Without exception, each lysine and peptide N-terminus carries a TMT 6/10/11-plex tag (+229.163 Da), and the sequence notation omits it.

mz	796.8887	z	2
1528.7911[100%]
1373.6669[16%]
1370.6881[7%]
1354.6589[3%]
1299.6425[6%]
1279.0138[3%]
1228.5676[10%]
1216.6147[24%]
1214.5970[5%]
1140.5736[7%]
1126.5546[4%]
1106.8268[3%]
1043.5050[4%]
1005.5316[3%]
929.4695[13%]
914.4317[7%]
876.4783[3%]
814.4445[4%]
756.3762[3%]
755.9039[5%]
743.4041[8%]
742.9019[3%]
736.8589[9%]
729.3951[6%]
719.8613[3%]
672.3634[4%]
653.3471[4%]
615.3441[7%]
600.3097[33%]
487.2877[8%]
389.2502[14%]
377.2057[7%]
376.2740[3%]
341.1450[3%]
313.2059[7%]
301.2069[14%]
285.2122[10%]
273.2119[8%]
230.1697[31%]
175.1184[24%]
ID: AWQGAADGGM[+15.9949]IDR
Est. probability: 99%
Mods: oxidation on M10
Theoretical neutral mass: 1591.7616 Da
Precursor mass error: +0.8 ppm
Intensity explained: 41%
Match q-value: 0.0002
From protein: Scaffold attachment factor B (SAFB, A0A8C0PCU5)
Position in protein: 982-994
Labelled peaks:
1528.7911[100%] none
1373.6669[16%] none
1370.6881[7%] none
1354.6589[3%] b12-CH4SO
1299.6425[6%] none
1279.0138[3%] none
1228.5676[10%] y12-CH4SO
1216.6147[24%] none
1214.5970[5%] none
1140.5736[7%] none
1126.5546[4%] none
1106.8268[3%] none
1043.5050[4%] b9
1005.5316[3%] none
929.4695[13%] b7
914.4317[7%] y10-CH4SO
876.4783[3%] none
814.4445[4%] b6
756.3762[3%] none
755.9039[5%] none
743.4041[8%] b5
742.9019[3%] none
736.8589[9%] none
729.3951[6%] none
719.8613[3%] none
672.3634[4%] b4
653.3471[4%] none
615.3441[7%] b3
600.3097[33%] y6-CH4SO
487.2877[8%] b2
389.2502[14%] none
377.2057[7%] none
376.2740[3%] none
341.1450[3%] none
313.2059[7%] none
301.2069[14%] b1
285.2122[10%] none
273.2119[8%] a1
230.1697[31%] cleaved tag
175.1184[24%] y1

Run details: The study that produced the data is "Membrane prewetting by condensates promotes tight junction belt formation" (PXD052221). Origin (species): Canis lupus familiaris. APEX2 biotin-phenol labelling, SP3 digestion with trypsin, TMT10plex labelling, high-pH fractionation into 6 fractions, nanoLC on Orbitrap Fusion Lumos, data-dependent acquisition. The sample: strain: MDCK-II. Proteolysis: trypsin. Measurements were performed with Orbitrap Fusion Lumos as the instrument.